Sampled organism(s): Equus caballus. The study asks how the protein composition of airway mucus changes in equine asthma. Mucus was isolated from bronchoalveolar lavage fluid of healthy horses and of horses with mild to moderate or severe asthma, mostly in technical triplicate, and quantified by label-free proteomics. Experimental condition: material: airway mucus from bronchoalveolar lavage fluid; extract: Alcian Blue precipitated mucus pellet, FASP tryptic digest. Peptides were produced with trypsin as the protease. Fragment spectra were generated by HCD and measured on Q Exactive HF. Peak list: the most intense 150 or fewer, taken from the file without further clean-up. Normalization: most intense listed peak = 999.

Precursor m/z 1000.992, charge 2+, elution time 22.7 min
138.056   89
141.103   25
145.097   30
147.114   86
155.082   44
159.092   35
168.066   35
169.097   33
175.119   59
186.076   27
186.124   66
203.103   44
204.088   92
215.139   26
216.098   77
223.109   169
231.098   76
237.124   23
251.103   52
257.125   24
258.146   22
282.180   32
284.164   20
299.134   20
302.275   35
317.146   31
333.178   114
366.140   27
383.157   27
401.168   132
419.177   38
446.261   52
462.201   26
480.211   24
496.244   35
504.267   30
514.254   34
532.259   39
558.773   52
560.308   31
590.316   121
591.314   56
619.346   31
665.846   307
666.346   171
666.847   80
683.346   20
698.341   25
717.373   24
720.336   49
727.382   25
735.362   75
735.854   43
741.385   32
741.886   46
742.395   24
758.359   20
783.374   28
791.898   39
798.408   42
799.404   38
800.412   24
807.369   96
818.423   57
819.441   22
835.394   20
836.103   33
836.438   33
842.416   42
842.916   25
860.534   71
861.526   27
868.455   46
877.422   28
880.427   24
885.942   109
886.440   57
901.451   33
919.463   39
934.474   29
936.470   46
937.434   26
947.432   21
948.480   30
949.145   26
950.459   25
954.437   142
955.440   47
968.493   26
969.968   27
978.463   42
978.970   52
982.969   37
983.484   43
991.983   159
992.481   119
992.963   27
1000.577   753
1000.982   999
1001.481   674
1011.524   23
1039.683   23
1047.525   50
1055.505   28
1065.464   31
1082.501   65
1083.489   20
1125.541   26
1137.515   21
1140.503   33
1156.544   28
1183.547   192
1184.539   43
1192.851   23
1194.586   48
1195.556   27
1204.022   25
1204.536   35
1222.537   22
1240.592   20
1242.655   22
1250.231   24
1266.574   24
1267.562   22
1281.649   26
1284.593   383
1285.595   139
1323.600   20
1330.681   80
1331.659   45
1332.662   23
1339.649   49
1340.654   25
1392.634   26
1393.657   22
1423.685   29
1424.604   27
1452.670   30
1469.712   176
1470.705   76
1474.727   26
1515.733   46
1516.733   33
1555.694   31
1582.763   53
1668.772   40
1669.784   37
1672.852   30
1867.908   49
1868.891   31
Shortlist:
1. TESTLK(cam)TTQFSC(cam)NLGEK - strong
Molecular formula: C83H137N23O32S
Calculated monoisotopic mass: 1999.9521 Da
Backbone bonds with an ion: 15 of 16
Protein: Fatty acid binding protein 5 (FABP5, F6RGN2)
Protein's organism: Equus caballus
Residues the ladder does not order: G15-E16
Peak assignments:
147.114,y1
203.103,a2
215.139,int TL
231.098,b2
258.146,y2-H2O
333.178,y3
401.168,b4-H2O
419.177,b4
446.261,y4
504.267,a5
514.254,b5-H2O
532.259,b5
560.308,y5
717.373,b6
720.336,y6
735.362,y12++
783.374,y13-NH3++
791.898,y13++
807.369,y7
818.423,b7
842.416,y14++
842.916,y14++ M+1
877.422,y15-NH3++
885.942,y15++
886.440,y15++ M+1
901.451,b8-H2O
919.463,b8
950.459,y16++
954.437,y8
955.440,y8 M+1
991.983,parent-H2O++
992.481,parent-H2O++ M+1
1000.982,parent++
1001.481,parent++ M+1
1047.525,b9
1065.464,y9-NH3
1082.501,y9
1183.547,y10
1194.586,b10
1266.574,y11-H2O
1267.562,y11-NH3
1281.649,b11
1284.593,y11
1285.595,y11 M+1
1452.670,y12-NH3
1469.712,y12
1470.705,y12 M+1
1555.694,b13
1582.763,y13
1668.772,b14
1669.784,b14 M+1